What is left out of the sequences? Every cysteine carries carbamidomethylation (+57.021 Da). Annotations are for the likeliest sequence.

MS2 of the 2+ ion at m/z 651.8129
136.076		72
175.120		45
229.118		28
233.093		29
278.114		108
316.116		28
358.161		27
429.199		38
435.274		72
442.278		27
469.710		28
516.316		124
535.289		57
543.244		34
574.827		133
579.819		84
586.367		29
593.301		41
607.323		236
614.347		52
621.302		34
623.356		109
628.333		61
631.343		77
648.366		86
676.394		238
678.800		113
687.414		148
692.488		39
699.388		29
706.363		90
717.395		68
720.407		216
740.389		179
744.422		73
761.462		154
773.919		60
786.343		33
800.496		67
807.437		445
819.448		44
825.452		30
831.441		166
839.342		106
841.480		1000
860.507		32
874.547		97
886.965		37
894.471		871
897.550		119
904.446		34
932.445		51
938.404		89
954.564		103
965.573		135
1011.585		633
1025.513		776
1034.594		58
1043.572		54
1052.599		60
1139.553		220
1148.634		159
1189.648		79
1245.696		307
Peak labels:
136.08	Imm-Y
175.12	y1
278.11	b2
435.27	y3
607.32	y5
720.41	y6
807.44	y7
894.47	y8
1025.51	y9
1139.55	y10
Hits:
  YNMSSIGDFLR - 0.99
Modifications: none
Formula: C57H87N15O18S
Calculated monoisotopic mass: 1301.6074 Da
Share of listed intensity explained: 34%
Protein's organism: Toxoplasma gondii
Neutral mass: 1301.611 Da
Residues the ladder does not order: G7-D8, F9-L10
Likely interfering peptide: GTEDITSPHGIPLDLLDR/3 at m/z 650.34, with y4 516.32, y5 631.34, y7 841.48, y8 954.56, y9 1011.59, y11 1245.70

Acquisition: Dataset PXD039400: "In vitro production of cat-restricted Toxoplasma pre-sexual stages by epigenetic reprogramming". Species listed for the study: Homo sapiens and Toxoplasma gondii RH. Conditions of this sample: strain: RH AP2XII-1 mAID / AP2XI-2 mAID; material: infected human foreskin fibroblast cells; genotype: AP2XII-1 and AP2XI-2 conditional double knockdown (auxin-inducible degron); treatment: indole-3-acetic acid (AP2 depletion); time: 48 h; medium: DMEM with 10% fetal bovine serum. For digestion, trypsin was used. Spectrometer: Q Exactive HF.